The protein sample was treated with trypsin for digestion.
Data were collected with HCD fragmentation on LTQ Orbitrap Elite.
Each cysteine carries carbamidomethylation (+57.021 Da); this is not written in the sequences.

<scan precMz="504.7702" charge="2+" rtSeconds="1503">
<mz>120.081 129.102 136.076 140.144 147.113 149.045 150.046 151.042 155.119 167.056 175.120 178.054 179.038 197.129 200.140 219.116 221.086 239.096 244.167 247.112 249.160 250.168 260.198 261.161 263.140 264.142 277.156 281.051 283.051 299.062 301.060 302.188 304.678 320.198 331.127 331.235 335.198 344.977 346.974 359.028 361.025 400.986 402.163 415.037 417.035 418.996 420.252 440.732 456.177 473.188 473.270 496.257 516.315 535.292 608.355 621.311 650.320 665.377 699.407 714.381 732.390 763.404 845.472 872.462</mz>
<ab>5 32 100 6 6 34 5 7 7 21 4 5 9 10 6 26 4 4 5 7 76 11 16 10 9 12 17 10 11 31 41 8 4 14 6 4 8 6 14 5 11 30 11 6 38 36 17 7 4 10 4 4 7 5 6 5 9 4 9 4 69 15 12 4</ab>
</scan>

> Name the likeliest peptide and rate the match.
YLSENAAKL
Certainty: 99%

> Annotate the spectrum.
260.198 y2 +KL
331.235 y3 +A
516.315 y5 +NA
732.390 y7 +SE
845.472 y8 +L
277.156 b2 +YL
714.381 y7-H2O
249.160 a2
496.257 p-NH3++
331.127 internal-SEN
402.163 internal-SENA
136.076 imm. Y

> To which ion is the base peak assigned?
At m/z 136.076: imm. Y, corresponding to the immonium ion of tyrosine.

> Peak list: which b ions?
b2.

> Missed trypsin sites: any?
1, after K8.